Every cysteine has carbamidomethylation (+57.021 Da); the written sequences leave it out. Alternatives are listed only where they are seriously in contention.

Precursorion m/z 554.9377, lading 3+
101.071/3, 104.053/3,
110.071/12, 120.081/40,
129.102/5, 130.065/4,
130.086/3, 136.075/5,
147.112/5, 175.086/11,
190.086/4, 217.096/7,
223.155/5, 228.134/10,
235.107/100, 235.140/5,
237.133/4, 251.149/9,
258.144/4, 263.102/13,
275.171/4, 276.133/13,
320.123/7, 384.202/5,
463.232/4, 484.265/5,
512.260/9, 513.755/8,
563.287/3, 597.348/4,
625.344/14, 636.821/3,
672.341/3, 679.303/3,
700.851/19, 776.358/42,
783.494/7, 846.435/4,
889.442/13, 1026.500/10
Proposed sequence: DFGAFVHLPSEGMQK
Probability: 0.99
Chemical formula: C75H111N19O22S
Monoisotopic mass: 1661.7872 Da
Fragment assignments:
101.071/3 = Q immonium, 104.053/3 = M immonium,
110.071/12 = H immonium, 120.081/40 = F immonium,
129.102/5 = y1-H2O, 130.065/4 = ?,
130.086/3 = y1-NH3, 136.075/5 = ?,
147.112/5 = y1, 175.086/11 = ?,
190.086/4 = ?, 217.096/7 = ?,
223.155/5 = internal HL-CO, 228.134/10 = ?,
235.107/100 = a2, 235.140/5 = ?,
237.133/4 = internal VH, 251.149/9 = internal HL,
258.144/4 = y2-NH3, 263.102/13 = b2,
275.171/4 = y2, 276.133/13 = internal FGA,
320.123/7 = b3, 384.202/5 = internal FVH,
463.232/4 = y4, 484.265/5 = ?,
512.260/9 = ?, 513.755/8 = y9++,
563.287/3 = y10++, 597.348/4 = ?,
625.344/14 = ?, 636.821/3 = y11++,
672.341/3 = y12++, 679.303/3 = y6,
700.851/19 = y13++, 776.358/42 = y7,
783.494/7 = ?, 846.435/4 = ?,
889.442/13 = y8, 1026.500/10 = y9

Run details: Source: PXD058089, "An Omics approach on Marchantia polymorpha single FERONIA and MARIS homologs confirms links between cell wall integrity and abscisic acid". The material is from Marchantia polymorpha. Sample details: run type: fraction series; material: thallus with rhizoids; pooled conditions: Tak-1, Tak-2, Mpfer-1, Mpmri-1; extract: strong cation exchange fractionation; fraction: SCX fraction 8. Protease used: trypsin. Data were collected with HCD fragmentation on Q Exactive Plus.